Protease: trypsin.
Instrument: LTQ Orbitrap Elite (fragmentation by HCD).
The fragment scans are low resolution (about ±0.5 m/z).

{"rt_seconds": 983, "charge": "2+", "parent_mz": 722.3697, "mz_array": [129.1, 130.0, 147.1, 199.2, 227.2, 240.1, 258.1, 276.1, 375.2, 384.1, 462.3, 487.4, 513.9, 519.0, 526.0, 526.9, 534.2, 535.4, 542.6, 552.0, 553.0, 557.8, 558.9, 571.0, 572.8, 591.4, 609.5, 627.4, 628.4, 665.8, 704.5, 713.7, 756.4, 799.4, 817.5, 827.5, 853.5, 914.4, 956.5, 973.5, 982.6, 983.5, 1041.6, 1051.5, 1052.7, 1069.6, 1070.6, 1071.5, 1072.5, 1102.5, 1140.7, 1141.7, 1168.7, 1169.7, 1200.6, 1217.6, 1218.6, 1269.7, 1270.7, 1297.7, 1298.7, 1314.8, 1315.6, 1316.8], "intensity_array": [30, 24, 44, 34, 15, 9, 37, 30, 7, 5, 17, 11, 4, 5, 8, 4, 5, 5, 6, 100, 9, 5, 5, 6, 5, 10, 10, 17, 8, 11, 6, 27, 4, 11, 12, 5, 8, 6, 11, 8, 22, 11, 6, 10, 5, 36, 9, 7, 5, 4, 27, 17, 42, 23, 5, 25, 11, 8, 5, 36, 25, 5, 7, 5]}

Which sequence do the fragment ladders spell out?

The neutral mass of the precursor (m/z 722.3697, 2+) is 1442.725 Da.

Start at 19.018 (water plus a proton) and follow the y series from the C-terminus:
y1 147.1: +128.1 = K/Q
y2 276.1: +129.0 = E
y3 375.2: +99.1 = V
y4 462.3: +87.1 = S
y5 591.4: +129.1 = E
y7 817.5: +226.1 = a gap (could be E + P, or L/I + L/I, in either order)
y8 973.5: +156.0 = R
y9 1102.5: +129.0 = E
y10 1217.6: +115.1 = D
From the final y ion to the whole peptide (MH+): 226.1 = a gap (could be E + P, or L/I + L/I, in either order)

Here is the b series, read from the N-terminus and starting from a proton (1.007):
b2 227.2: +226.2 = a gap (could be E + P, or L/I + L/I, in either order)
b ion 627.4: +400.2 = an unresolved gap
b ion 853.5: +226.1 = a gap (could be E + P, or L/I + L/I, in either order)
b ion 982.6: +129.1 = E
b ion 1069.6: +87.0 = S
b ion 1168.7: +99.1 = V
b ion 1297.7: +129.0 = E
The whole peptide (MH+ - H2O) lies 128.0 above the last b ion, matching K/Q

Result: <226.2>DER<226.1>ESVE(K/Q), incomplete where a mass is shown.

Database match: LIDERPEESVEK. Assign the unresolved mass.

Gap 226.2 -> LI (226.168)
Gap 226.1 -> PE (226.095)
Peptide mass: 1442.725 Da (calculated).

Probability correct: 0.99
Identified fragments:
- y1-H2O+, 129.1
- y1+, 147.1
- a2+, 199.2
- b2+, 227.2
- y2+, 276.1
- y3+, 375.2
- y4+, 462.3
- y8++, 487.4
- b9++, 535.4
- y9++, 552.0
- y5+, 591.4
- b5-H2O+ or y10++, 609.5
- b5+, 627.4
- b5+ iso1, 628.4
- y11++, 665.8
- precursor-H2O++, 713.7
- y7-H2O+, 799.4
- y7+, 817.5
- b7+, 853.5
- y8-NH3+, 956.5
- y8+, 973.5
- b8+, 982.6
- b8+ iso1, 983.5
- a9+, 1041.6
- b9-H2O+, 1051.5
- b9-H2O+ iso1, 1052.7
- b9+, 1069.6
- b9+ iso1, 1070.6
- y9+, 1102.5
- a10+, 1140.7
- b10+, 1168.7
- b10+ iso1, 1169.7
- y10-NH3+, 1200.6
- y10+, 1217.6
- y10+ iso1, 1218.6
- a11+, 1269.7
- b11+, 1297.7
- b11+ iso1, 1298.7